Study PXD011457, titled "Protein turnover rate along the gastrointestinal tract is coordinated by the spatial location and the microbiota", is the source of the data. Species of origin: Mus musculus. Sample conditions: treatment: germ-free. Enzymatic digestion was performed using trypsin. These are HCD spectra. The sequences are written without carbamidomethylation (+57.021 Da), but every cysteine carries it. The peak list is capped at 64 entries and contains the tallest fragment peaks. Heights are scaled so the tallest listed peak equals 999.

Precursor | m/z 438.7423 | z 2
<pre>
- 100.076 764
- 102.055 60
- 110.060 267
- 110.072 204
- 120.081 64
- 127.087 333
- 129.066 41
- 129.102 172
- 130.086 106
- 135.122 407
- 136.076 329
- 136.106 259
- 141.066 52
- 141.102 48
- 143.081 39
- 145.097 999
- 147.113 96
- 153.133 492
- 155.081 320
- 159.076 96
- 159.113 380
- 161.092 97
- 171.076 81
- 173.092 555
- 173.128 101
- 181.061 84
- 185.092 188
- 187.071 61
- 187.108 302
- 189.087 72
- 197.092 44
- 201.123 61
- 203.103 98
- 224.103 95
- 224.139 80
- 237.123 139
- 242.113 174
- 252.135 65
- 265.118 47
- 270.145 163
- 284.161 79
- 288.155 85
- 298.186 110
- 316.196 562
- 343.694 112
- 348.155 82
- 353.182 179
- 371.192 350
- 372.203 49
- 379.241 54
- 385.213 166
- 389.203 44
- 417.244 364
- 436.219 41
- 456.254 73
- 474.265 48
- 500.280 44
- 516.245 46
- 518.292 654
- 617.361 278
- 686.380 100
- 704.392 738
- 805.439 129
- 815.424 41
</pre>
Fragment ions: {"y1-H2O": 135.122, "immonium Y": 136.076, "y1-NH3": 136.106, "a2": 145.097, "y1": 153.133, "b2-H2O": 155.081, "internal SV-CO": 159.113, "internal TS-CO": 161.092, "internal TS-H2O": 171.076, "b2": 173.092, "internal VT-CO": 173.128, "internal TT-H2O": 185.092, "internal SV": 187.108, "internal TS": 189.087, "internal VT": 201.123, "internal TT": 203.103, "internal TY-CO": 237.123, "b3-H2O": 242.113, "internal TY": 265.118, "internal TSV-H2O": 270.145, "internal TSV": 288.155, "y2-H2O": 298.186, "y2": 316.196, "y6-H2O++": 343.694, "internal TSVT": 389.203, "y3": 417.244, "y4-H2O": 500.280, "y4": 518.292, "y5": 617.361, "y6-H2O": 686.380, "y6": 704.392, "y7": 805.439}
Top candidate: ATSVTTYK(+6.02) (very strong)
Modified residues: a heavy SILAC label on K8
Precursor error: +0.5 ppm
Explained intensity: 68%
Bonds covered: 7 of 7
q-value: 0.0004
Protein: Microsomal triglyceride transfer protein large subunit (Mttp, O08601)
Species: Mus musculus
Residues the ladder does not order: none